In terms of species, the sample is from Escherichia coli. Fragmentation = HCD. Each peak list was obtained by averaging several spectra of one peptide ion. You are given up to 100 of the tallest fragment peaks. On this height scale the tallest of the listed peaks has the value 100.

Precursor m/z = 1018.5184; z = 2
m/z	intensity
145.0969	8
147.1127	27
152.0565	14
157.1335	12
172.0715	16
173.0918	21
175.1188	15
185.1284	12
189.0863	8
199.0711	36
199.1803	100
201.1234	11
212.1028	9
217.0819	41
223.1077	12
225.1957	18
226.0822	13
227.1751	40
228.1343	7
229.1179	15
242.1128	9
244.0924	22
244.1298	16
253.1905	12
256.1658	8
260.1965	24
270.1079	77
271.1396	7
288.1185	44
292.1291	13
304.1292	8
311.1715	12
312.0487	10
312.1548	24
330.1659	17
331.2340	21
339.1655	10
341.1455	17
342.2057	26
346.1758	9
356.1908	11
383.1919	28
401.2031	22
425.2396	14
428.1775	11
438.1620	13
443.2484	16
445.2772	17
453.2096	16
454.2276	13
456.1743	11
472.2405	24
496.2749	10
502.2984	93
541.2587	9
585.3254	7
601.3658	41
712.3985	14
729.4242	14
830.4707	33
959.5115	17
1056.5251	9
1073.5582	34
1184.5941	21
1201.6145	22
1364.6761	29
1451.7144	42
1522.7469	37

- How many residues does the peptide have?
  Number of residues: 19.

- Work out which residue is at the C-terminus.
  Lysine (K).

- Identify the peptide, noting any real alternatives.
  LIDTAASYQNETQVGNALK, probability 0.99

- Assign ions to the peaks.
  {"int. TA-CO": 145.0969, "y1": 147.1127, "int. AL-CO": 157.1335, "int. GN": 172.0715, "int. TA": 173.0918, "int. AL": 185.1284, "int. DT-CO": 189.0863, "int. DT-H2O": 199.0711, "a2": 199.1803, "int. ID-CO": 201.1234, "int. DT": 217.0819, "int. NE-H2O": 226.0822, "b2": 227.1751, "int. QV": 228.1343, "int. ID": 229.1179, "int. NE": 244.0924, "int. TAA": 244.1298, "y2": 260.1965, "int. DTA-H2O": 270.1079, "int. VGN": 271.1396, "int. DTA": 288.1185, "int. YQ": 292.1291, "int. IDT-H2O": 312.1548, "int. IDT": 330.1659, "y3": 331.2340, "b3": 342.2057, "int. GNAL": 356.1908, "int. IDTA": 401.2031, "b4-H2O": 425.2396, "b4": 443.2484, "y4": 445.2772, "b5-H2O": 496.2749, "y5": 502.2984, "b6": 585.3254, "y6": 601.3658, "y7-NH3": 712.3985, "y7": 729.4242, "y8": 830.4707, "y9": 959.5115, "y10-NH3": 1056.5251, "y10": 1073.5582, "y11-NH3": 1184.5941, "y11": 1201.6145, "y12": 1364.6761, "y13": 1451.7144, "y14": 1522.7469}

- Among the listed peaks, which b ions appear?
  b2, b3, b4 and b6.